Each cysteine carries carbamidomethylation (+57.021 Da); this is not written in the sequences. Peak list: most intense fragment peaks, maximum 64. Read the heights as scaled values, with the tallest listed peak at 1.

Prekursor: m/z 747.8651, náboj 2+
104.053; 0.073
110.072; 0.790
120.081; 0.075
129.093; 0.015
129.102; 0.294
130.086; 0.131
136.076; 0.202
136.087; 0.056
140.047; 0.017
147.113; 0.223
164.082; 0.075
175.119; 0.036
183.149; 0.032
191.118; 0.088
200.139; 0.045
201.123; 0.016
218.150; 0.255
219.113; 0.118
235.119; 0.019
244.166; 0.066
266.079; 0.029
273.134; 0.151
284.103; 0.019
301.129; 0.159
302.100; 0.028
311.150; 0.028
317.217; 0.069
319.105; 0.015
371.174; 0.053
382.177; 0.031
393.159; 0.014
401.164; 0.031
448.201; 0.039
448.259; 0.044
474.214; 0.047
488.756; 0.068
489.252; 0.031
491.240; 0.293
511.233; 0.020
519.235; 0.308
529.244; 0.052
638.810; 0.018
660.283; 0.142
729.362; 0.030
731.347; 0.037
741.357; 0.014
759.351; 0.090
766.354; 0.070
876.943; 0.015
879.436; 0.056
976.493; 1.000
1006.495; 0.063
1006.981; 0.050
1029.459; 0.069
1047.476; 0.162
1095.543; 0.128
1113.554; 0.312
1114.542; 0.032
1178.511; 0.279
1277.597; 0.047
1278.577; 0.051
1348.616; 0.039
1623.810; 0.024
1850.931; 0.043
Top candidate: AFYHPICSAMVAK, probability 0.99
Mods: only the fixed ones
Calculated monoisotopic mass: 1493.7159 Da
Explained intensity: 85%
Backbone bonds with an ion: 9 of 12
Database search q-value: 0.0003
Measured neutral mass: 1493.716 Da
Identified fragments: 104.053: immonium M, 110.072: immonium H, 120.081: immonium F, 129.102: y1-H2O, 130.086: y1-NH3, 136.076: immonium Y, 147.113: y1, 191.118: a2, 200.139: y2-H2O, 201.123: y2-NH3, 218.150: y2, 219.113: b2, 235.119: int HP, 273.134: int YH-CO, 301.129: int YH, 317.217: y3, 319.105: int CSA, 371.174: int PIC, 382.177: b3, 448.201: int FYH, 448.259: y4, 488.756: y9^2, 491.240: a4, 519.235: b4, 529.244: int PICSA, 638.810: y11^2, 660.283: int PICSAM, 766.354: y7, 879.436: y8, 976.493: y9, 1029.459: b9-H2O, 1047.476: b9, 1095.543: y10-H2O, 1113.554: y10, 1178.511: b10, 1348.616: b12

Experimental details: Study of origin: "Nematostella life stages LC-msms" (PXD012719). The sample is from Nematostella vectensis. Protein digestion was performed with trypsin. Spectra from Q Exactive. Multiply charged fragments may be listed at their singly charged m/z, since the data were charge-deconvoluted.